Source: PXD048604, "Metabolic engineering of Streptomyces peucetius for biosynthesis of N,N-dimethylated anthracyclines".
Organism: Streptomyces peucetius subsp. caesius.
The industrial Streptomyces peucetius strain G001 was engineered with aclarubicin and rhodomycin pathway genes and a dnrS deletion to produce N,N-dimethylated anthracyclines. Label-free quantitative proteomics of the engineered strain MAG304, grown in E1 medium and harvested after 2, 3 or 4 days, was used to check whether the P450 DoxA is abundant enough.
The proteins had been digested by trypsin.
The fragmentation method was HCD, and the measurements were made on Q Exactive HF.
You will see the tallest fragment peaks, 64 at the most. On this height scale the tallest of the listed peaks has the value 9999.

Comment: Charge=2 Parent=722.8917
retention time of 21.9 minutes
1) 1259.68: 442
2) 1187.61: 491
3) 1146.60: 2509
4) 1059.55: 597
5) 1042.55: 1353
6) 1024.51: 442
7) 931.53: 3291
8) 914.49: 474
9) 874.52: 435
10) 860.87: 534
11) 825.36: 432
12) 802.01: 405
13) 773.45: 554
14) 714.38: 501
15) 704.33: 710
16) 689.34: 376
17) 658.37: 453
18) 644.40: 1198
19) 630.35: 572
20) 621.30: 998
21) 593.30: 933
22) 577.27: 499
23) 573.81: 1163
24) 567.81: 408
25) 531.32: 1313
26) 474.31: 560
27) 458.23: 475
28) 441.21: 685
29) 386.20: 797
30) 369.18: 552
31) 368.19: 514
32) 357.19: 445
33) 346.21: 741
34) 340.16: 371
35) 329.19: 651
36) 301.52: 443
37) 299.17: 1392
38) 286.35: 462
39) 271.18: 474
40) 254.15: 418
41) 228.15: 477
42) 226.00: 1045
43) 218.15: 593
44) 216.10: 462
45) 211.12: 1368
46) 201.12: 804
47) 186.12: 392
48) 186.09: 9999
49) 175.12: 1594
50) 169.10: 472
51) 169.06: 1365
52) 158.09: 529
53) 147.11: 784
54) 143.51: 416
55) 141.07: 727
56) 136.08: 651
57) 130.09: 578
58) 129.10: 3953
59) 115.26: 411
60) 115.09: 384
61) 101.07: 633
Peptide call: ANISQGTELGKQAK
Confidence in the match: almost certain, 99%
Runners-up: none close
Modifications: none | Elemental formula: C60H105N19O22 | Monoisotopic mass: 1443.7682 Da | Share of listed intensity explained: 69% | Backbone bonds with an ion: 12 of 13 | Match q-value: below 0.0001 | Protein match: Adenylate kinase (adk, A0ABY6IA72) | Location: 37-50 | Organism: Streptomyces peucetius | Order not fixed by the main ion series: A1-N2
Peak annotations: 186.09 b2 | 129.10 y1-18 | 931.53 y9 | 1146.60 y11 | 299.17 b3 | 169.06 b2-17 | 1042.55 y10-17 | 531.32 y5 | 644.40 y6 | 573.81 y11^2 | 201.12 y2-17 | 386.20 b4 | 147.11 y1 | 346.21 y3 | 329.19 y3-17 | 101.07 imm. Q | 218.15 y2 | 130.09 y1-17 | 630.35 y12^2 | 474.31 y4 | 773.45 y7 | 369.18 b4-17 | 158.09 a2 | 368.19 b4-18 | 714.38 p-17^2 | 271.18 a3 | 914.49 y9-17 | 216.10 int. SQ | 1259.68 y12 | 874.52 y8 | 186.12 int. GK